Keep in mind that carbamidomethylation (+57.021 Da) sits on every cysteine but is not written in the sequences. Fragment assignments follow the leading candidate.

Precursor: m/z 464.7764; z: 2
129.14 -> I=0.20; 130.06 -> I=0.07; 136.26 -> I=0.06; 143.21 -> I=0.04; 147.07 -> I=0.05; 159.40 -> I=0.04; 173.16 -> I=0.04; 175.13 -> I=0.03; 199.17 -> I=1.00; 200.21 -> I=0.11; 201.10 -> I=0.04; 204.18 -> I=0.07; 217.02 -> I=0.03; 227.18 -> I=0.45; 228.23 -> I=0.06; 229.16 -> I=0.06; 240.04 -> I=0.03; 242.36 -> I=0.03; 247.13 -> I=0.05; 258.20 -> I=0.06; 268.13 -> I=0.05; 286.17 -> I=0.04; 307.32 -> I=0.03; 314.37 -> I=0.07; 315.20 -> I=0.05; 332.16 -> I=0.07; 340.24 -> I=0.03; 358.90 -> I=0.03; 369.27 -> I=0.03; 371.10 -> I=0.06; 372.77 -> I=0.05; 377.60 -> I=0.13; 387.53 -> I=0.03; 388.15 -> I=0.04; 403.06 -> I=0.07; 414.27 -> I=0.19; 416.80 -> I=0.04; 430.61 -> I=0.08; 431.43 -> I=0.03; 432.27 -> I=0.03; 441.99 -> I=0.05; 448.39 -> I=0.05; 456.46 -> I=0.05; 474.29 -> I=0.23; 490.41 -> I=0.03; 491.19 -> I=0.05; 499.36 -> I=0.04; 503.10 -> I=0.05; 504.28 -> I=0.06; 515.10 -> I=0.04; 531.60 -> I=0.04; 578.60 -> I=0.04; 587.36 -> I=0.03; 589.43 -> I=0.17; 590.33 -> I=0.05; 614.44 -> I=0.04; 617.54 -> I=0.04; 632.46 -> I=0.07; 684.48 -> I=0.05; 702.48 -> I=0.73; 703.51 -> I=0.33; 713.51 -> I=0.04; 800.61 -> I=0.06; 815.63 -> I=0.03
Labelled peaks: a2 at 199.17; y7 at 702.48; b2 at 227.18; y7 iso1 at 703.51; y5 at 474.29; y1-H2O at 129.14; y6 at 589.43; y3 at 332.16; y2 at 204.18; y7-H2O at 684.48; y1 at 147.07; y6 iso1 at 590.33; b3 at 340.24; y8 at 815.63
Candidate: IILDAAQGK 99%
Formula: C41H73N11O13; Theoretical neutral mass: 927.5389 Da; Measured neutral mass: 927.538 Da; Order not shown by the fragments: none

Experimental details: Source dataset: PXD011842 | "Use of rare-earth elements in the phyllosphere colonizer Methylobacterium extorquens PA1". Sample species: Methylorubrum extorquens PA1. Conditions of this sample: strain: PA1; material: bacterial cells; setting: in planta (Arabidopsis thaliana phyllosphere). Enzyme: trypsin. Mass spectrometer Orbitrap Fusion, fragmentation HCD. Expect fragment mass errors of up to 0.5 m/z.